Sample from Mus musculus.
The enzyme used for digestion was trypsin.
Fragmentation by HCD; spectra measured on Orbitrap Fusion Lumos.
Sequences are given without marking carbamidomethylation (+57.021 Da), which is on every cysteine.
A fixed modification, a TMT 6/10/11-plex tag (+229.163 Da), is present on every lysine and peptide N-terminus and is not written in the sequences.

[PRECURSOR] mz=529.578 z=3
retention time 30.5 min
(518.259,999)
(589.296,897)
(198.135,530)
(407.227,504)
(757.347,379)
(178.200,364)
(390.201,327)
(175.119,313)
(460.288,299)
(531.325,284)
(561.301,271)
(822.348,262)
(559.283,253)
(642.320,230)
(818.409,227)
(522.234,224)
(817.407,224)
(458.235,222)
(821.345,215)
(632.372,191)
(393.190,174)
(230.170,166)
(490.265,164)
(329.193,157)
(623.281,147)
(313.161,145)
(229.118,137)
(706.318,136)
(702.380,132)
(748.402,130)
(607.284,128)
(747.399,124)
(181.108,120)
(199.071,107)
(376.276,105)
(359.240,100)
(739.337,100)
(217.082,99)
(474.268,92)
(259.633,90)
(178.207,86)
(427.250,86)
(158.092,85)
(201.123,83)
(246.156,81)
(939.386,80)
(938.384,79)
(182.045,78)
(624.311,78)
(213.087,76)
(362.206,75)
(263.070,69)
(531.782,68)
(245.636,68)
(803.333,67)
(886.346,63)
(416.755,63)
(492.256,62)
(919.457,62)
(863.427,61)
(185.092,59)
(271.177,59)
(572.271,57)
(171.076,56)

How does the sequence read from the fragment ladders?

The precursor appears at m/z 529.578 with charge 3+; its neutral mass is 1585.712 Da.

For the y series, read from the C-terminus and start from water plus a proton (19.018):
y1 175.119: +156.101 = R
y2 246.156: +71.037 = A
y3 393.190: +147.034 = M(+15.99)
y4 522.234: +129.044 = E
y5 623.281: +101.047 = T
Remainder from the last y ion to MH+: 963.44 = an open gap

b ladder (N-terminus first), start = proton (1.007):
b1 390.201: +389.194 = C(+57.02) with the terminal +229.16
b2 518.259: +128.058 = Q
b3 589.296: +71.037 = A
b4 702.380: +113.084 = L/I
b5 817.407: +115.027 = D

b 817.407 plus y 623.281 differs from the neutral mass plus two protons by 147.04 = M(+15.99)

The peptide assignment is CQALDM[Oxidation]TEM[Oxidation]AR, for which the calculated mass is 1585.710 Da. Note that the steps do not separate L from I.

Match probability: 99%
Annotated peaks: y1-17 158.092; y1 175.119; intact tag 230.170; y2 246.156; y3-64 329.193; a1 362.206; b1 390.201; y3 393.190; y4-64 458.235; a2 490.265; b2 518.259; y4 522.234; y5-64 559.283; a3 561.301; b3-17 572.271; b3 589.296; y5 623.281; b4 702.380; y6-64 706.318; b5 817.407; b5 M+1 818.409; y7-64 821.345